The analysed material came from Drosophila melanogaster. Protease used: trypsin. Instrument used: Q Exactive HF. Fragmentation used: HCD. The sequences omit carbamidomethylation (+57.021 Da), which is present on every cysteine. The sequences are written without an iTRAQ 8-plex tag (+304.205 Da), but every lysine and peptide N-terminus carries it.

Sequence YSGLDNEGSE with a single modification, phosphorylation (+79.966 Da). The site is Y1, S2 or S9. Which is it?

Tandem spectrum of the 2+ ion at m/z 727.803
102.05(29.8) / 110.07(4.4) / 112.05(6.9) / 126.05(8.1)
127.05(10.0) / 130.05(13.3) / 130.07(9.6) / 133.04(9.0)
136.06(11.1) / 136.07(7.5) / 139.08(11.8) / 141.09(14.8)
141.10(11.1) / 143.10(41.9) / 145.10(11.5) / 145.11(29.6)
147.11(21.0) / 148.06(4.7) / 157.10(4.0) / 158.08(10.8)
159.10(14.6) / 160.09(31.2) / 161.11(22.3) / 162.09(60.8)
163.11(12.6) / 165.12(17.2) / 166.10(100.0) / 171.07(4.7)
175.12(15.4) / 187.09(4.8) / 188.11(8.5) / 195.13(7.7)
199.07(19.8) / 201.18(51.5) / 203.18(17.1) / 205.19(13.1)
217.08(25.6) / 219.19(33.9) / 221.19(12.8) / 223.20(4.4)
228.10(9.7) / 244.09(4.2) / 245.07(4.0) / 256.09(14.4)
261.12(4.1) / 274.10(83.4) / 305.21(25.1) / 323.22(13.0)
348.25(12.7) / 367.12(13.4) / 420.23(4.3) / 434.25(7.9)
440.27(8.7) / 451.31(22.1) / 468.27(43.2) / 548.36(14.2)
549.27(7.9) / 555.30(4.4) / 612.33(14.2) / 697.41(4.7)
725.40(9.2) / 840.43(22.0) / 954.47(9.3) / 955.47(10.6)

The observation of b3 at 612.33, b5 at 840.43 and b6 at 954.47 is consistent with S9 and inconsistent with S2. Take b1 at 468.27, b3 at 612.33 and b5 at 840.43: this evidence fits S9 and not Y1. The modification sits at S9, so the peptide is YSGLDNEGS[+79.9663]E.

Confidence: confident, 99%
Interpreted peaks: {"y1": 148.06, "b1": 468.27, "b2": 555.30, "b3": 612.33, "b4": 725.40, "b5": 840.43, "b6": 954.47, "y1-H2O": 130.05, "y2-H3PO4": 217.08, "y3-H3PO4": 274.10, "a1": 440.27, "a4": 697.41, "E immonium": 102.05, "Y immonium": 136.07, "cleaved tag": 305.21, "b6 M+1": 955.47}